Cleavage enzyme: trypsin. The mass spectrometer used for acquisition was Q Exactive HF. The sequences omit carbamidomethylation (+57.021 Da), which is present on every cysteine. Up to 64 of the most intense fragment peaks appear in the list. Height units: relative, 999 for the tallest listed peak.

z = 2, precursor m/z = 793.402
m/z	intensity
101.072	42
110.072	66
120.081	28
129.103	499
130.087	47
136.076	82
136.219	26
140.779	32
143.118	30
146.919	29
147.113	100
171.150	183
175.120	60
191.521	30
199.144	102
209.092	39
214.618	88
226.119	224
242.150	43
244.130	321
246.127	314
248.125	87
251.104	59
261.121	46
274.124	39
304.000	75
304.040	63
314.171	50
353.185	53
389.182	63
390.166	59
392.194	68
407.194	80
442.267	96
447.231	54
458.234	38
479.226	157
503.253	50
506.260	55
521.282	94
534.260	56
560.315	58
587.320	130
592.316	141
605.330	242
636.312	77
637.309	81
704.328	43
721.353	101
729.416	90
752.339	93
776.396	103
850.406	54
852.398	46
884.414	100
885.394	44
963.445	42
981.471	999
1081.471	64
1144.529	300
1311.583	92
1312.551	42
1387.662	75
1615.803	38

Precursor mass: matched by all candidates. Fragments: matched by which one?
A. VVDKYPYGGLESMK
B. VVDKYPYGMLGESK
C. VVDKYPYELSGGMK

The answer is C.

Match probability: 99%
Annotated peaks: [(129.103, "y1-H2O"), (130.087, "y1-NH3"), (136.076, "immonium Y"), (147.113, "y1"), (171.150, "a2"), (199.144, "b2"), (244.130, "internal-DK"), (261.121, "internal-YP"), (314.171, "b3"), (390.166, "internal-PYE"), (392.194, "y4"), (407.194, "internal-DKY"), (442.267, "b4"), (479.226, "y5"), (503.253, "internal-PYEL"), (506.260, "internal-VDKY"), (587.320, "b5-H2O"), (592.316, "y6"), (605.330, "b5"), (704.328, "y7-NH3"), (721.353, "y7"), (884.414, "y8"), (981.471, "y9"), (1144.529, "y10"), (1387.662, "y12")]